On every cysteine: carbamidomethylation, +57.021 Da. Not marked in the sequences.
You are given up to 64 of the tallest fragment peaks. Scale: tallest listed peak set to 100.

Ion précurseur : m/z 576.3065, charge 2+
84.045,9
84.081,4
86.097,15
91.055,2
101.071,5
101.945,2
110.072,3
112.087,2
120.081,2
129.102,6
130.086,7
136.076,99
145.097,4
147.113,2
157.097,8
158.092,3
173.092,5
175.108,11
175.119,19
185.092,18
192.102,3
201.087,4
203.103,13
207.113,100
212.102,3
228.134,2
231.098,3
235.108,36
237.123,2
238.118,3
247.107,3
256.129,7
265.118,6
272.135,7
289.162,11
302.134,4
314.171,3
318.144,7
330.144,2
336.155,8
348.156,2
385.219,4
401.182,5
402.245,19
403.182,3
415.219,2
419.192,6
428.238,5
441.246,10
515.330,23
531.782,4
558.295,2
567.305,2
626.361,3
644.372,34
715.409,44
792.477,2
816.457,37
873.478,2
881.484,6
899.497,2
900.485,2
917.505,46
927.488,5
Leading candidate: AYTTAEIINR
Confidence: confident, 99%
Modifications: none | Calculated mass: 1150.5982 Da | Source protein: Phosphoglycerate mutase (Cthe_0707, A3DDB3) | Protein's organism: Acetivibrio thermocellus | Observed mass: 1150.598 Da
Peaks accounted for: 84.045: immonium E-H2O | 86.097: immonium L/I | 112.087: immonium R-NH3 | 136.076: immonium Y | 145.097: int. TA-CO | 158.092: y(1)-NH3 | 173.092: int. TA | 175.108: int. TT-CO | 175.119: y(1) | 185.092: int. TT-H2O | 201.087: int. AE | 203.103: int. TT | 207.113: a(2) | 228.134: int. IN | 235.108: b(2) | 237.123: int. YT-CO | 247.107: int. YT-H2O | 265.118: int. YT | 272.135: y(2)-NH3 | 289.162: y(2) | 302.134: int. TAE | 314.171: int. AEI | 318.144: b(3)-H2O | 336.155: b(3) | 385.219: y(3)-NH3 | 402.245: y(3) | 403.182: int. TTAE | 415.219: int. TAEI | 419.192: b(4)-H2O | 515.330: y(4) | 531.782: y(9)-H2O^2 | 567.305: precursor-H2O^2 | 626.361: y(5)-H2O | 644.372: y(5) | 715.409: y(6) | 816.457: y(7) | 899.497: y(8)-H2O | 900.485: y(8)-NH3 | 917.505: y(8)

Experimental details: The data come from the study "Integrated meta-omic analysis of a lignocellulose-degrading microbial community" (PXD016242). The protein sample was treated with trypsin for digestion. Instrument: Q Exactive (fragmentation by HCD).